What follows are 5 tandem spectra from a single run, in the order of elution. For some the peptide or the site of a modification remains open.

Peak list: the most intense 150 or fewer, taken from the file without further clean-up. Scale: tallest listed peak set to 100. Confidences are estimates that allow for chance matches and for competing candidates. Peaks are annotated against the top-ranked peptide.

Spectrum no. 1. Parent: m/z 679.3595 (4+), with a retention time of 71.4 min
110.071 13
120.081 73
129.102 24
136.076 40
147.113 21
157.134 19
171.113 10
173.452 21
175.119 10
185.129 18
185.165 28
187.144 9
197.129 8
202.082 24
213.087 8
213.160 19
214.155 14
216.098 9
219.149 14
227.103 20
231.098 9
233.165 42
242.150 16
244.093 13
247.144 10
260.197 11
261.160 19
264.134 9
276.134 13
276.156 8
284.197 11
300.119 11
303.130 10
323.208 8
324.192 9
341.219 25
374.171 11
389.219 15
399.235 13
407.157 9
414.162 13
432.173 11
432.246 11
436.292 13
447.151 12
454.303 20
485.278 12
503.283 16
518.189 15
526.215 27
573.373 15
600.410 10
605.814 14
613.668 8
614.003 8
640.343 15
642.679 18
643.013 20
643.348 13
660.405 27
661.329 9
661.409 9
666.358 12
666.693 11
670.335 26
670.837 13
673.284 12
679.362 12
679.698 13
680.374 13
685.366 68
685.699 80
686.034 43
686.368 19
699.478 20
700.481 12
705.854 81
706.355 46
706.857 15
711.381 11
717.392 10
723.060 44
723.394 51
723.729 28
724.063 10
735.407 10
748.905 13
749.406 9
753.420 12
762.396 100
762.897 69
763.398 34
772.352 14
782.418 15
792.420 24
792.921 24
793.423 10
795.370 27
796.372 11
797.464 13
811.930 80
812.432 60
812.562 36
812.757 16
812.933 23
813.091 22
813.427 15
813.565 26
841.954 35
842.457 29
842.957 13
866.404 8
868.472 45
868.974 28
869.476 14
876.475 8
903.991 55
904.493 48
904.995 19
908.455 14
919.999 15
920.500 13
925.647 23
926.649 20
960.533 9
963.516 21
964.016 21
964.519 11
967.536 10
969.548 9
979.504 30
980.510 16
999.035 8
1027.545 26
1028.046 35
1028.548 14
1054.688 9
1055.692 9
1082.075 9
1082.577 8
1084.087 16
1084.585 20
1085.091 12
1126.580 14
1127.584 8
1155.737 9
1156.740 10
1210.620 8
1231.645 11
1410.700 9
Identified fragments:
ion	m/z
y1	147.113
y2	276.156
y4	432.246
y5	503.283
y6	640.343
y7	711.381
y8	782.418
y9	967.536
y11	1210.620
y11(2+)	605.814
y12(2+)	670.335
y13	1410.700
y13(2+)	705.854
y14(2+)	762.396
y15(2+)	811.930
y16(2+)	868.472
y17(2+)	903.991
y18(2+)	960.533
y21(2+)	1082.075
b2	261.160
b3	389.219
b7	795.370
b8	908.455
y1-18	129.102
y5-18	485.278
y12-18(2+)	661.329
a2	233.165
parent(4+)	679.362
int(AI-28)	157.134
int(AI)	185.129
int(IV-28)	185.165
int(IV)	213.160
int(EN-28)	216.098
int(EN)	244.093
int(FQ)	276.134
int(AIV)	284.197
int(YGDA)	407.157
immonium H	110.071
immonium F	120.081
immonium Y	136.076
y12(2+) iso1	670.837
y13(2+) iso1	706.355
y13(2+) iso2	706.857
y14(2+) iso1	762.897
y14(2+) iso2	763.398
b7 iso1	796.372
y15(2+) iso1	812.432
y15(2+) iso2	812.933
y15(2+) iso3	813.427
y16(2+) iso1	868.974
y16(2+) iso2	869.476
y17(2+) iso1	904.493
y17(2+) iso2	904.995
y21(2+) iso1	1082.577
Top candidate: IFQYGDAIAIVLAENEK[+57.0215]AAHAGVEK
Chance of being right: 0.90
Modifications: carbamidomethylation on K17 | Monoisotopic mass: 2713.4075 Da | Precursor mass error: +0.5 ppm | Intensity explained: 45%

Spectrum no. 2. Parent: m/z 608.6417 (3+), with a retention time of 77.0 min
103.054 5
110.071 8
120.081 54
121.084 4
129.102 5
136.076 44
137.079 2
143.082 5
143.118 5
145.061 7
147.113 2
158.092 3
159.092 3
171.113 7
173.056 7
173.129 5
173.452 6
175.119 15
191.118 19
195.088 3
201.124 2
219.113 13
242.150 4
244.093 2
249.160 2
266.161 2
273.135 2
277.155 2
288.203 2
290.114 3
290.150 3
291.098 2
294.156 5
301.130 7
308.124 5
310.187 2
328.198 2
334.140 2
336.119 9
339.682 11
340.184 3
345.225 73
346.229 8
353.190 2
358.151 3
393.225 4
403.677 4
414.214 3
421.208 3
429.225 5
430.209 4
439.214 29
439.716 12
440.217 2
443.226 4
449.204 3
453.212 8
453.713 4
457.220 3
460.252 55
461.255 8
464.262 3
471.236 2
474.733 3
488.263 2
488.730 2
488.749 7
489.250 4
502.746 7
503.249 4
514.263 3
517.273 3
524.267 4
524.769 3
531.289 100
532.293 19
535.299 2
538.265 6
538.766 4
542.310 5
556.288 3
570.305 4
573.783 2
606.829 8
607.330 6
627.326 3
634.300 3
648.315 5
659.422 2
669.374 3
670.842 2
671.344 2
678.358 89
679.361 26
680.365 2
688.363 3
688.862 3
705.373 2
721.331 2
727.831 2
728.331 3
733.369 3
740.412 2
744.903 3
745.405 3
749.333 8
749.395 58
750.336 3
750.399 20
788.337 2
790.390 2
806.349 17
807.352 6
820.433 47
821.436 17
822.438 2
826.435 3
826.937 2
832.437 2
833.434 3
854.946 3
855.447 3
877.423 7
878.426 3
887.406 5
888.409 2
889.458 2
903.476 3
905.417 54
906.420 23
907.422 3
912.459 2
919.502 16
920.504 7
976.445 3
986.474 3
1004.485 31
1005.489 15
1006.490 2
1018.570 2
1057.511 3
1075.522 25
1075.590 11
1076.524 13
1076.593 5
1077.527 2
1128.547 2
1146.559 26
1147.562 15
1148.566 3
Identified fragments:
ion	m/z
y1	175.119
y2	288.203
y3	345.225
y4	460.252
y5	531.289
y6	678.358
y6(2+)	339.682
y7	749.395
y8	820.433
y9	919.502
y10	1018.570
y11	1075.590
y12(2+)	606.829
y13(2+)	688.363
y14(2+)	744.903
y15(2+)	826.435
y16(2+)	854.946
b2	173.056
b3	336.119
b4	449.204
b6	749.333
b7	806.349
b7(2+)	403.677
b8	905.417
b8(2+)	453.212
b9	1004.485
b9(2+)	502.746
b10	1075.522
b10(2+)	538.265
b11	1146.559
b11(2+)	573.783
y1-17	158.092
y3-17	328.198
y4-17	443.226
y5-17	514.263
b7-18	788.337
b8-18	887.406
b9-18	986.474
b10-18	1057.511
b11-18	1128.547
a2	145.061
a3	308.124
a4	421.208
a6	721.331
a8	877.423
parent(2+)	912.459
int(AA)	143.082
int(VA-28)	143.118
int(VA)	171.113
int(AF-28)	191.118
int(HG)	195.088
int(AF)	219.113
int(VAA)	242.150
int(ADG)	244.093
int(YL-28)	249.160
int(YH-28)	273.135
int(YL)	277.155
int(AAF)	290.150
int(HGV)	294.156
int(YH)	301.130
int(FAD)	334.140
int(YHG)	358.151
int(HGVV)	393.225
int(LYH)	414.214
int(YLY)	440.217
int(YHGV)	457.220
int(LYHG)	471.236
immonium H	110.071
immonium F	120.081
immonium Y	136.076
immonium F iso1	121.084
immonium Y iso1	137.079
y6(2+) iso1	340.184
y3 iso1	346.229
b8(2+) iso1	453.713
y4 iso1	461.255
b9(2+) iso1	503.249
y5 iso1	532.293
b10(2+) iso1	538.766
y12(2+) iso1	607.330
y6 iso1	679.361
y6 iso2	680.365
y13(2+) iso1	688.862
y14(2+) iso1	745.405
b6 iso1	750.336
y7 iso1	750.399
b7 iso1	807.352
y8 iso1	821.436
y8 iso2	822.438
y15(2+) iso1	826.937
y16(2+) iso1	855.447
a8 iso1	878.426
b8-18 iso1	888.409
b8 iso1	906.420
b8 iso2	907.422
y9 iso1	920.504
b9 iso1	1005.489
b9 iso2	1006.490
b10 iso1	1076.524
y11 iso1	1076.593
b10 iso2	1077.527
b11 iso1	1147.562
b11 iso2	1148.566
Top candidate: N[+0.9840]GYLYHGVVAAFADGLR
Chance of being right: 0.99
Modifications: deamidation on N1 | Monoisotopic mass: 1822.9002 Da | Precursor mass error: +1.7 ppm | Intensity explained: 87%

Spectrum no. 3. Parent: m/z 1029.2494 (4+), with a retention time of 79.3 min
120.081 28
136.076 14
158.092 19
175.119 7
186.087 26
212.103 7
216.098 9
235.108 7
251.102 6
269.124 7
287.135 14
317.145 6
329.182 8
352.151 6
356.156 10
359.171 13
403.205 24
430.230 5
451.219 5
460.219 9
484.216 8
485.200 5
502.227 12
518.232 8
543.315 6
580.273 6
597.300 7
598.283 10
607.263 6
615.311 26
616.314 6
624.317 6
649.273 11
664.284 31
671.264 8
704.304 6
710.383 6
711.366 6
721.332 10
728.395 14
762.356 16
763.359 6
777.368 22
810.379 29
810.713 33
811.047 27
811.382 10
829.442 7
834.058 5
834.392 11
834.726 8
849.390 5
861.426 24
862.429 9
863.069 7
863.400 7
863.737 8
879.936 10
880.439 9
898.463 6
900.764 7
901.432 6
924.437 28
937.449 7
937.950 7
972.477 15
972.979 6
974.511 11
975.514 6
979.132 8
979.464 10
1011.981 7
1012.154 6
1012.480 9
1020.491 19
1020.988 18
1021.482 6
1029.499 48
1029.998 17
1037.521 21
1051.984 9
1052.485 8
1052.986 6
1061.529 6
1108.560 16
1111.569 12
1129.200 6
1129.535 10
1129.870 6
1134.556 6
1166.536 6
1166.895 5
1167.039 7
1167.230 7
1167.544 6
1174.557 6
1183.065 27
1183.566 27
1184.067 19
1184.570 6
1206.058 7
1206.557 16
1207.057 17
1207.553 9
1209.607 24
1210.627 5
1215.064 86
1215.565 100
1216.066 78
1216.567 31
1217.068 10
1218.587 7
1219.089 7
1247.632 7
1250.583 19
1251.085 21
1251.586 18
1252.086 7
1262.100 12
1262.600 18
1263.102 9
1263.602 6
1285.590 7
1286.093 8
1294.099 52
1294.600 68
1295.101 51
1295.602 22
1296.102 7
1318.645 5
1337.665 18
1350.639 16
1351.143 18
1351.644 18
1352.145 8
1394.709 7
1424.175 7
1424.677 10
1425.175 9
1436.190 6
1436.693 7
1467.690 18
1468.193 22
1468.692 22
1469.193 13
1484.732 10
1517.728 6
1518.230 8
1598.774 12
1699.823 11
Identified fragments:
ion	m/z
y1	175.119
y3	403.205
y4	518.232
y5	649.273
y6	762.356
y7	861.426
y8	974.511
y9	1111.569
y10	1210.627
y15(2+)	879.936
y16(2+)	937.449
y18(2+)	1051.984
y20(2+)	1166.536
y21(2+)	1215.064
y21(3+)	810.379
y22(2+)	1250.583
y22(3+)	834.058
y23(2+)	1294.099
y23(3+)	863.069
y24(2+)	1350.639
y24(3+)	900.764
y25(2+)	1424.175
y26(2+)	1467.690
b2	186.087
b3	287.135
b5	502.227
b6	615.311
b7	728.395
b8	829.442
y21-64(2+)	1183.065
y21-18(2+)	1206.058
y21-17(2+)	1206.557
y22-64(2+)	1218.587
y23-64(2+)	1262.100
y24-64(2+)	1318.645
b3-18	269.124
b4-18	356.156
b5-18	484.216
b5-17	485.200
b6-18	597.300
b6-17	598.283
b7-18	710.383
b7-17	711.366
b9-18	898.463
b10-18	1061.529
b12-18	1247.632
a2	158.092
int(SQ)	216.098
int(SF)	235.108
int(SY)	251.102
int(TSQ)	317.145
int(SQL)	329.182
int(TSY)	352.151
int(TSQL)	430.230
int(TSYV)	451.219
int(PTQNDD)	671.264
immonium F	120.081
immonium Y	136.076
b6 iso1	616.314
y6 iso1	763.359
y21(3+) iso1	810.713
y21(3+) iso2	811.047
y21(3+) iso3	811.382
y22(3+) iso1	834.392
y22(3+) iso2	834.726
y7 iso1	862.429
y23(3+) iso1	863.400
y23(3+) iso2	863.737
y15(2+) iso1	880.439
y16(2+) iso1	937.950
y8 iso1	975.514
y18(2+) iso1	1052.485
y18(2+) iso2	1052.986
y20(2+) iso1	1167.039
y20(2+) iso2	1167.544
y21-64(2+) iso1	1183.566
y21-64(2+) iso2	1184.067
y21-64(2+) iso3	1184.570
y21-17(2+) iso1	1207.057
y21-17(2+) iso2	1207.553
y21(2+) iso1	1215.565
y21(2+) iso2	1216.066
y21(2+) iso3	1216.567
y22-64(2+) iso1	1219.089
y22(2+) iso1	1251.085
y22(2+) iso2	1251.586
y22(2+) iso3	1252.086
y23-64(2+) iso1	1262.600
y23-64(2+) iso2	1263.102
y23-64(2+) iso3	1263.602
y23(2+) iso1	1294.600
y23(2+) iso2	1295.101
y23(2+) iso3	1295.602
y24(2+) iso1	1351.143
y24(2+) iso2	1351.644
y24(2+) iso3	1352.145
y25(2+) iso1	1424.677
y25(2+) iso2	1425.175
y26(2+) iso1	1468.193
y26(2+) iso2	1468.692
y26(2+) iso3	1469.193
Top candidate: NATSQLLTSYVSFISAPTQNDDGSM[+15.9949]KEVHIVLMDNNR picked at isotope +2
Chance of being right: 0.98
Modifications: oxidation on M25 | Monoisotopic mass: 4110.9627 Da | Intensity explained: 74%

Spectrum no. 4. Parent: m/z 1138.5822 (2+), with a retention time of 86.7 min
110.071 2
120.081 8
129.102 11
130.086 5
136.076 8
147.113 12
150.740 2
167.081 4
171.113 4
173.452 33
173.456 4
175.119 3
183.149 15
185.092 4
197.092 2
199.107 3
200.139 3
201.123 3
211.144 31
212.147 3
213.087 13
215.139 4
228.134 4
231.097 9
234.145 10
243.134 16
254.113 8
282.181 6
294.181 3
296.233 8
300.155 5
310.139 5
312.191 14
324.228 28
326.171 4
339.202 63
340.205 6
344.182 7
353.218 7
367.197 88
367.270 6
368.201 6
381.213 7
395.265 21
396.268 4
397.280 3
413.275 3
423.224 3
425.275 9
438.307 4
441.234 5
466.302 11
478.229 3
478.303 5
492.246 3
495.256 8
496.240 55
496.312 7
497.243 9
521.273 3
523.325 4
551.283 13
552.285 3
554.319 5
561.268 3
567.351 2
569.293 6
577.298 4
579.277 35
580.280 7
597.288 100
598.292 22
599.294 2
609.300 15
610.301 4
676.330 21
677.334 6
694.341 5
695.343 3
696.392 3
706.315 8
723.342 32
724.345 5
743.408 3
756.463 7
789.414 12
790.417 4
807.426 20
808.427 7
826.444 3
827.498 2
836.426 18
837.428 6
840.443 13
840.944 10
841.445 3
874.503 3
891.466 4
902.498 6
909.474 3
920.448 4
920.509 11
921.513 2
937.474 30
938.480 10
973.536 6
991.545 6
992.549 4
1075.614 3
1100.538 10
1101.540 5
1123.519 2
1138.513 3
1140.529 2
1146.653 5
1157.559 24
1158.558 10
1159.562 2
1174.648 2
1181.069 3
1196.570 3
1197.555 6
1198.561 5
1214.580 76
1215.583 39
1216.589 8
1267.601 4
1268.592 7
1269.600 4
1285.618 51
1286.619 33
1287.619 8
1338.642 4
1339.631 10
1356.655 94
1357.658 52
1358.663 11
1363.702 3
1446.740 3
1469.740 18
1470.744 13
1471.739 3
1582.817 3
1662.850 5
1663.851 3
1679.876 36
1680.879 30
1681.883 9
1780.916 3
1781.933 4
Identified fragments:
ion	m/z
y1	147.113
y2	234.145
y3	381.213
y4	495.256
y5	609.300
y6	723.342
y7	836.426
y8	937.474
y9	1100.538
y10	1157.559
y11	1214.580
y12	1285.618
y13	1356.655
y14	1469.740
y15	1582.817
y16	1679.876
y16(2+)	840.443
y17	1780.916
b2	197.092
b3	254.113
b4	367.197
b5	496.240
b6	597.288
b7	694.341
b8	807.426
b9	920.509
b10	991.545
y1-18	129.102
y1-17	130.086
y6-17	706.315
y8-17	920.448
y10-17	1140.529
y11-18	1196.570
y11-17	1197.555
y12-18	1267.601
y12-17	1268.592
y13-18	1338.642
y13-17	1339.631
y16-17	1662.850
b5-18	478.229
b6-18	579.277
b7-18	676.330
b8-18	789.414
b9-18	902.498
b10-18	973.536
a4	339.202
a6	569.293
int(GI)	171.113
int(PL-28)	183.149
int(TP)	199.107
int(LN-28)	200.139
int(PL)	211.144
int(ET-18)	213.087
int(TL)	215.139
int(LN)	228.134
int(ET)	231.097
int(IE)	243.134
int(TPL-18)	294.181
int(GIE)	300.155
int(TPL)	312.191
int(PLI)	324.228
int(IET-18)	326.171
int(IET)	344.182
int(PLIA)	395.265
int(TPLI)	425.275
int(IETP)	441.234
int(PLIAA)	466.302
int(YTLN)	492.246
int(PLIAAG)	523.325
immonium F	120.081
immonium Y	136.076
int(PL) iso1	212.147
a4 iso1	340.205
b4 iso1	368.201
int(PLIA) iso1	396.268
b5 iso1	497.243
b6-18 iso1	580.280
b6 iso1	598.292
b6 iso2	599.294
y5 iso1	610.301
b7-18 iso1	677.334
b7 iso1	695.343
y6 iso1	724.345
b8-18 iso1	790.417
b8 iso1	808.427
y7 iso1	837.428
y16(2+) iso1	840.944
y16(2+) iso2	841.445
b9 iso1	921.513
y8 iso1	938.480
b10 iso1	992.549
y9 iso1	1101.540
y10 iso1	1158.558
y10 iso2	1159.562
y11-17 iso1	1198.561
y11 iso1	1215.583
y11 iso2	1216.589
y12-17 iso1	1269.600
y12 iso1	1286.619
y12 iso2	1287.619
y13 iso1	1357.658
y13 iso2	1358.663
y14 iso1	1470.744
y14 iso2	1471.739
y16-17 iso1	1663.851
y16 iso1	1680.879
y16 iso2	1681.883
y17 iso1	1781.933
Top candidate: VN[-17.0265]GIETPLIAAGGYTLNNNFSK
Chance of being right: 0.70

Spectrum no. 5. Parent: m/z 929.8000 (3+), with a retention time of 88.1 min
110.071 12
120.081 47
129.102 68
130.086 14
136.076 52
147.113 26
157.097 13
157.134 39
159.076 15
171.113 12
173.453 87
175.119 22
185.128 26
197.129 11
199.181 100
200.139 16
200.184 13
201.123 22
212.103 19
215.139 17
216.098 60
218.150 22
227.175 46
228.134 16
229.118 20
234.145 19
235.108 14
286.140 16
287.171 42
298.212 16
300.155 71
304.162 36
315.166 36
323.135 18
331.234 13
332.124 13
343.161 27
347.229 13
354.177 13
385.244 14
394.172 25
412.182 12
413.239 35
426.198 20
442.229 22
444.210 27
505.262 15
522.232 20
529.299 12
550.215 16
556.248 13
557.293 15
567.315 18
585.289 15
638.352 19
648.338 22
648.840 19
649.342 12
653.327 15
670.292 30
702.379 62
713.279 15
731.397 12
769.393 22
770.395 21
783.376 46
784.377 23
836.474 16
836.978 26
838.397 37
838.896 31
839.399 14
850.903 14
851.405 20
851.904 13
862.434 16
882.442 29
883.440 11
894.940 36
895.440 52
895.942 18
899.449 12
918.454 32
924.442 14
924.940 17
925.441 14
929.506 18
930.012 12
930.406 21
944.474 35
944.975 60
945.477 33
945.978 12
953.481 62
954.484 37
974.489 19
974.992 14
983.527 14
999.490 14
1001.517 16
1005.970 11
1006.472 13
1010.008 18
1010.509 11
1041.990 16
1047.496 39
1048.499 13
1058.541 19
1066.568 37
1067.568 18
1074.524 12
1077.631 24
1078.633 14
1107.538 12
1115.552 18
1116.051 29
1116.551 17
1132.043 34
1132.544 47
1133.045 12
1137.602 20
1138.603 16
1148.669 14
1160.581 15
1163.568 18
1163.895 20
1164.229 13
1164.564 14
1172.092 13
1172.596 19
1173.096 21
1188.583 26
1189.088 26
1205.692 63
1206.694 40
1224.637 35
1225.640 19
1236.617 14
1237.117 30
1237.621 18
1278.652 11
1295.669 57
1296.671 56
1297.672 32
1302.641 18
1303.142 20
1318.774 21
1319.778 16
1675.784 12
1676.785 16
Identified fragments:
ion	m/z
y1	175.119
y2	304.162
y4	556.248
y5	670.292
y6	783.376
y7	882.442
y8	953.481
y9	1066.568
y10	1137.602
y11	1224.637
y12	1295.669
y12(2+)	648.338
y15	1675.784
y15(2+)	838.397
y16(2+)	894.940
y17(2+)	944.474
y20(2+)	1115.552
y21(2+)	1172.092
y22(2+)	1236.617
b2	159.076
b3	216.098
b4	315.166
b5	444.210
b6	557.293
b9	899.449
y12-17	1278.652
b5-18	426.198
a4	287.171
a6	529.299
int(AGV)	228.134
int(GVE)	286.140
int(IDN)	343.161
int(DNIV)	442.229
immonium H	110.071
immonium Y	136.076
y12(2+) iso1	648.840
y12(2+) iso2	649.342
y6 iso1	784.377
y15(2+) iso1	838.896
y15(2+) iso2	839.399
y7 iso1	883.440
y16(2+) iso1	895.440
y16(2+) iso2	895.942
y17(2+) iso1	944.975
y17(2+) iso2	945.477
y17(2+) iso3	945.978
y8 iso1	954.484
y9 iso1	1067.568
y20(2+) iso1	1116.051
y20(2+) iso2	1116.551
y10 iso1	1138.603
y21(2+) iso1	1172.596
y21(2+) iso2	1173.096
y11 iso1	1225.640
y22(2+) iso1	1237.117
y22(2+) iso2	1237.621
y12 iso1	1296.671
y12 iso2	1297.672
y15 iso1	1676.785
Top candidate: SAGVEIDNIVLGC[+57.0215]YASAIAVLNHDER picked at isotope +1
Chance of being right: 0.99
Modifications: carbamidomethylation on C13 | Monoisotopic mass: 2785.3705 Da | Intensity explained: 43%

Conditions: The study covers Sulfurospirillum multivorans and Sulfurospirillum cavolei NBRC 109482. Sample details: material: cells; extract: crude extract, short SDS gel cleanup. Enzyme used for proteolysis: trypsin. Fragmentation by HCD; spectra measured on Orbitrap Fusion.